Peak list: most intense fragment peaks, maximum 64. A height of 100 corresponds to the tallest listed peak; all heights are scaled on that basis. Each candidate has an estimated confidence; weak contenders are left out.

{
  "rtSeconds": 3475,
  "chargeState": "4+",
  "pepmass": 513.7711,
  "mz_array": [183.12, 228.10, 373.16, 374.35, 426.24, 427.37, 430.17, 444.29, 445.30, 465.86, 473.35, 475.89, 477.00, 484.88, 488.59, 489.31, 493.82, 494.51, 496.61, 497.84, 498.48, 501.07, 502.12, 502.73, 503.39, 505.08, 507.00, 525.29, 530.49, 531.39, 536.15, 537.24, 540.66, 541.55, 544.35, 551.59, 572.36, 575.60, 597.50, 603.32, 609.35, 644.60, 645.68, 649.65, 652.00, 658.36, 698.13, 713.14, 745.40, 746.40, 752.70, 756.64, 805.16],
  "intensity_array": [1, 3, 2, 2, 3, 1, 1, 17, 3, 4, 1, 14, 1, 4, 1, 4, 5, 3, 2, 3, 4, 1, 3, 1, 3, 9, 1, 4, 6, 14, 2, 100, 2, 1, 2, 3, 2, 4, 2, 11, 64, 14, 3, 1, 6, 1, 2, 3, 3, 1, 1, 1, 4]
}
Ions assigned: b2+ (228.10) | b4-H2O+ (426.24) | b4-H2O+ isotope (427.37) | b4+ (444.29) | b4+ isotope (445.30) | y12+++ (475.89) | y9++ (493.82) | y13+++ (505.08) | y5+ (530.49) | y14-H2O+++ or y14-NH3+++ (531.39) | y14+++ (537.24) | y10++ (551.59) | y16+++ (609.35) | y11++ (644.60) | y12++ (713.14) | y7+ (745.40) | y7+ isotope (746.40) | y14++ (805.16)
Putative peptide: VKTDPSHWDKISQGGLQR (99%)
Elemental formula: C89H142N28O28
Bond coverage: 9 of 17
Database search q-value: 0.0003
Measured neutral mass: 2051.055 Da

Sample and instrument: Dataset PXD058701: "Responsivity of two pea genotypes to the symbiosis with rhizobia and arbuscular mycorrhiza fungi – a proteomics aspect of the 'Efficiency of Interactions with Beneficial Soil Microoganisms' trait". The sample material stems from Lathyrus oleraceus. Conditions of this sample: strain: k-3358 (low responsive); material: root; treatment: non-inoculated control; time: 4 weeks growth; medium: non-sterile soil. Cleavage enzyme: trypsin. Instrument: LTQ Orbitrap (fragmentation by CID). Fragment tolerance: 0.5 m/z.